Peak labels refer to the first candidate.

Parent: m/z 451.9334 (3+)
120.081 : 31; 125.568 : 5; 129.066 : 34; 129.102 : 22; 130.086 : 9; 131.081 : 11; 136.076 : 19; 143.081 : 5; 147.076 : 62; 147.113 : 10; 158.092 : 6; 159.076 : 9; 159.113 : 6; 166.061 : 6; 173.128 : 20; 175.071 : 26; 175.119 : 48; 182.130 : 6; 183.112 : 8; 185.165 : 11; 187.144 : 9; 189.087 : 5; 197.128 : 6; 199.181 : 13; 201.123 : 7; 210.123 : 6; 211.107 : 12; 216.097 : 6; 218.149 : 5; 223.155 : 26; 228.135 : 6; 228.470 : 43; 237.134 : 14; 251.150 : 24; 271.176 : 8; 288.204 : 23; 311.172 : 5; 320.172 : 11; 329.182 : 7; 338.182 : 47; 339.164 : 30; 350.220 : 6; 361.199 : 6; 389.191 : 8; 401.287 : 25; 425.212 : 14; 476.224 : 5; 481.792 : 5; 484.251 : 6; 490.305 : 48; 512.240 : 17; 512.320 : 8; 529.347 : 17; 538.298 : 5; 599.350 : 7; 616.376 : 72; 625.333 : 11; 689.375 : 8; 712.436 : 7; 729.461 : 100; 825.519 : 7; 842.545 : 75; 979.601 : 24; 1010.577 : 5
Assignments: y_1 +R (175.119), y_2 +L (288.204), y_3 +L (401.287), y_4 +Q (529.347), y_5 +S (616.376), y_6 +L (729.461), y_7 +I (842.545), y_8 +H (979.601), y_8²⁺ (490.305), b_2 +SS (175.071), b_5 +TVH (512.240), b_6 +I (625.333), y_1-NH3 (158.092), y_2-NH3 (271.176), y_4-NH3 (512.320), y_5-NH3 (599.350), y_6-NH3 (712.436), y_7-NH3 (825.519), y_8-NH3²⁺ (481.792), a_2 (147.076), a_5 (484.251), TV-CO internal (173.128), TV-H2O internal (183.112), ST internal (189.087), TV internal (201.123), SQ internal (216.097), HI-CO internal (223.155), VH internal (237.134), HI internal (251.150), LSQ-H2O internal (311.172), TVH-H2O internal (320.172), LSQ internal (329.182), TVH internal (338.182), VHI internal (350.220), STVH internal (425.212)
Match: SSTVHILSQLLR
Probability correct: 99%
Modifications: none
Share of listed intensity explained: 70%
Cleavages seen: 9 of 11
Protein match: Transcription termination factor 2 (TTF2, Q9UNY4)
Measured neutral mass: 1352.778 Da
Order not shown by the fragments: T3-V4

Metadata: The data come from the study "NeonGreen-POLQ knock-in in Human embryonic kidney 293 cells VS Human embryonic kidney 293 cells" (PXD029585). Sampled organism(s): Homo sapiens. The sample: strain: HEK-293T; material: nuclear extract; extract: mNeonGreen-Trap immunoprecipitation. Proteins were cut into peptides with trypsin. Mass spectrometer Orbitrap Exploris 480, fragmentation HCD.